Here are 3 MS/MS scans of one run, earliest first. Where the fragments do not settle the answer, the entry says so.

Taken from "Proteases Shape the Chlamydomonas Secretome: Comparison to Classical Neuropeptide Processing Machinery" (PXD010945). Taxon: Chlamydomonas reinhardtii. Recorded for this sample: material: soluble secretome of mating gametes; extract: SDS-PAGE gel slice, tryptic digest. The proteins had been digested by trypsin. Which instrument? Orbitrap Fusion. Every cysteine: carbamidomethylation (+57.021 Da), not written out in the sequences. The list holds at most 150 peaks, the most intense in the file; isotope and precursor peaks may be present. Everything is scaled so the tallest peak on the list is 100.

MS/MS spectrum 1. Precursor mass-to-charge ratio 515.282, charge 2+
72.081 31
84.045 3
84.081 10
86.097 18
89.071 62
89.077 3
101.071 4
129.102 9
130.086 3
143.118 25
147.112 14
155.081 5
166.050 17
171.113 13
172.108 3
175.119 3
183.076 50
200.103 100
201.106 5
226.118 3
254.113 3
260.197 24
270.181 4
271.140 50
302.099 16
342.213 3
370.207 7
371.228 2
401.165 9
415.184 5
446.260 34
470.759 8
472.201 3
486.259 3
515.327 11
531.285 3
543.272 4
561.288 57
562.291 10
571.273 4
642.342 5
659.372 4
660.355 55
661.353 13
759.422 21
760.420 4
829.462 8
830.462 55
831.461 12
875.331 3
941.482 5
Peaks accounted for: -
Likeliest peptide: no reliable match

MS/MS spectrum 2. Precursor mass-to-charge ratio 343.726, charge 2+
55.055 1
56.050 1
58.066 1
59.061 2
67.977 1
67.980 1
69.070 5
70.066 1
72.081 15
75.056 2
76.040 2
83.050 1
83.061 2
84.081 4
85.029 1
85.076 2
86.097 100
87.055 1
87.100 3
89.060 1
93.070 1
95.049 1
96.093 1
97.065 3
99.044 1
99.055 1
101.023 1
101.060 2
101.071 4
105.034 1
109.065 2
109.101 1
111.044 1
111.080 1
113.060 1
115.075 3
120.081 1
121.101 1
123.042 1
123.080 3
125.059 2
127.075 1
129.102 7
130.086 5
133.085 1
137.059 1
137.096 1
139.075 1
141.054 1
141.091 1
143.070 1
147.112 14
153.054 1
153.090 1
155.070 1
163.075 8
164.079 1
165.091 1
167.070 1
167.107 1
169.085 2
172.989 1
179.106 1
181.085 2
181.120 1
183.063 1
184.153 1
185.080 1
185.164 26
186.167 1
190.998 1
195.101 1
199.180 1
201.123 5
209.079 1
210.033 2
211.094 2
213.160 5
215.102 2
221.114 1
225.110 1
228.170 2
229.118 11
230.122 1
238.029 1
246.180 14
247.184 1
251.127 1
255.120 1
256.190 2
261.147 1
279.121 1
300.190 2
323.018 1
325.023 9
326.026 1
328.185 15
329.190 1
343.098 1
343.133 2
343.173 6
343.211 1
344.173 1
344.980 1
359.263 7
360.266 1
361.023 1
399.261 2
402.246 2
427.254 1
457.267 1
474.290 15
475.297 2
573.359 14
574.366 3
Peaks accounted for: -
Likeliest peptide: no peptide assigned

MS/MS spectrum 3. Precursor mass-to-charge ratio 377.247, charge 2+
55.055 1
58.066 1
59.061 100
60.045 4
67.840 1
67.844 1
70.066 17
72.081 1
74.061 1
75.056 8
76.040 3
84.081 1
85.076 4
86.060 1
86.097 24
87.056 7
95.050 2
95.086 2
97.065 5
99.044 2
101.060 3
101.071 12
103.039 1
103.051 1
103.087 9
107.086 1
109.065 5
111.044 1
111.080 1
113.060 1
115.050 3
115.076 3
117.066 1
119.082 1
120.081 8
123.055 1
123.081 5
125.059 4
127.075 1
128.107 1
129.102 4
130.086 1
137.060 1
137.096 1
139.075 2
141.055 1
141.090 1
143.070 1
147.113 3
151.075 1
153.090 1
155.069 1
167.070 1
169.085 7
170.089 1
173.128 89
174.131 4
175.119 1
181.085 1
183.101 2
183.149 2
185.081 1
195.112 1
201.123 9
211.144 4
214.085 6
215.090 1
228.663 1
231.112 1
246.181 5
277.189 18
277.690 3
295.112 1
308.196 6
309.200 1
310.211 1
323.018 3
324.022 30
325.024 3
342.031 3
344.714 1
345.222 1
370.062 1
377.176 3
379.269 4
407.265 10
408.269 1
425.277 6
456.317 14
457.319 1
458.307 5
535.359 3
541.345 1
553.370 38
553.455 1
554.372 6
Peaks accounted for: -
Likeliest peptide: unassigned